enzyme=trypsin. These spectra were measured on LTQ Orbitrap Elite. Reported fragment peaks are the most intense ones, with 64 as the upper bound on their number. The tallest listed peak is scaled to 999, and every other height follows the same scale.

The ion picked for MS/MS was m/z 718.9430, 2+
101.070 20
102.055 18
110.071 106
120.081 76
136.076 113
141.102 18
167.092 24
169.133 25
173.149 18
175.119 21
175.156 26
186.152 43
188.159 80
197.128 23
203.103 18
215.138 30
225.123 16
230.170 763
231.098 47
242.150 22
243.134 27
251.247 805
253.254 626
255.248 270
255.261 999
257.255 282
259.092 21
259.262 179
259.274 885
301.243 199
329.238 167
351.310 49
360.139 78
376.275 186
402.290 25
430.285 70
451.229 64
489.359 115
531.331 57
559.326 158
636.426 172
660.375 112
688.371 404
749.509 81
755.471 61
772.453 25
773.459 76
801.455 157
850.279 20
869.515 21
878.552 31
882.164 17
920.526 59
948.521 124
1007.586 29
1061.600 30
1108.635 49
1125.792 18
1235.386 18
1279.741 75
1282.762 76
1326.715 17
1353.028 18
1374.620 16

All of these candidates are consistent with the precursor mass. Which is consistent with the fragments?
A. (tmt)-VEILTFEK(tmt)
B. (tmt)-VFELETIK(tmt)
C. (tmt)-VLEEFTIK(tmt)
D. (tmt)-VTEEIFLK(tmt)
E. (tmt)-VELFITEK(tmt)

Option D.

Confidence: confident, 99%
Peak assignments: 376.275 [y1]; 489.359 [y2]; 636.426 [y3]; 749.509 [y4]; 878.552 [y5]; 1007.586 [y6]; 1108.635 [y7]; 329.238 [b1]; 430.285 [b2]; 559.326 [b3]; 688.371 [b4]; 801.455 [b5]; 948.521 [b6]; 1061.600 [b7]; 301.243 [a1]; 402.290 [a2]; 531.331 [a3]; 660.375 [a4]; 773.459 [a5]; 920.526 [a6]; 360.139 [int TEE]; 102.055 [imm(E)]; 120.081 [imm(F)]; 230.170 [cleaved tag]